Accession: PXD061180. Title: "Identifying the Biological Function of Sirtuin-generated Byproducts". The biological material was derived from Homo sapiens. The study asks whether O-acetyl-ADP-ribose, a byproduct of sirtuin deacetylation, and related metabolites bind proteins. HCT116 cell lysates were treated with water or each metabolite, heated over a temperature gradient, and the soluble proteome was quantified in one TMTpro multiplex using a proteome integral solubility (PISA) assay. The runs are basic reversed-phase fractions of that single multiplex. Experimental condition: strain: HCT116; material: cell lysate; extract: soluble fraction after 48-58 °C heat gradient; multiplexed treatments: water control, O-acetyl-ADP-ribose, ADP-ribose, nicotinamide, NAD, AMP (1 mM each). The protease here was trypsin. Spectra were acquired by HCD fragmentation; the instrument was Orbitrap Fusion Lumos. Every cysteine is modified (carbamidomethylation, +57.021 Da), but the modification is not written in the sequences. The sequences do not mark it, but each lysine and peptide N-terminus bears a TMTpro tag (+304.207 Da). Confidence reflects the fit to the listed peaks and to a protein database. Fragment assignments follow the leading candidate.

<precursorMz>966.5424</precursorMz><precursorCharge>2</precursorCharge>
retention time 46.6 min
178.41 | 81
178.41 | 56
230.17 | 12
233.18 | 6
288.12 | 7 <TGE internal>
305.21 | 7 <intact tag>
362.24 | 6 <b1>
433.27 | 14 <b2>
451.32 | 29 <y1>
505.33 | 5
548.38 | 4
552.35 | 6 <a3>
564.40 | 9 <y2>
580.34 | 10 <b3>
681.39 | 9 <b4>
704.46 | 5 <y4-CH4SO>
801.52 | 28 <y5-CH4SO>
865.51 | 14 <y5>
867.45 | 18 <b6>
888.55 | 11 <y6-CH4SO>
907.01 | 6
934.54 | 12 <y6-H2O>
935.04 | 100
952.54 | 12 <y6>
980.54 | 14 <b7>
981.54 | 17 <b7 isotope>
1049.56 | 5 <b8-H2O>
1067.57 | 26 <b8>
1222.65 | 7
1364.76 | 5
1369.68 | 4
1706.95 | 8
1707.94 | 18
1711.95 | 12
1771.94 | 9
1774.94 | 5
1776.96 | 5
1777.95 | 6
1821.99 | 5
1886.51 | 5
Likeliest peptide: GAFTGEISPGM(ox)IK (leaning); GAFTGEISP(ox)GMIK (doubtful)
Observed mass: 1931.070 Da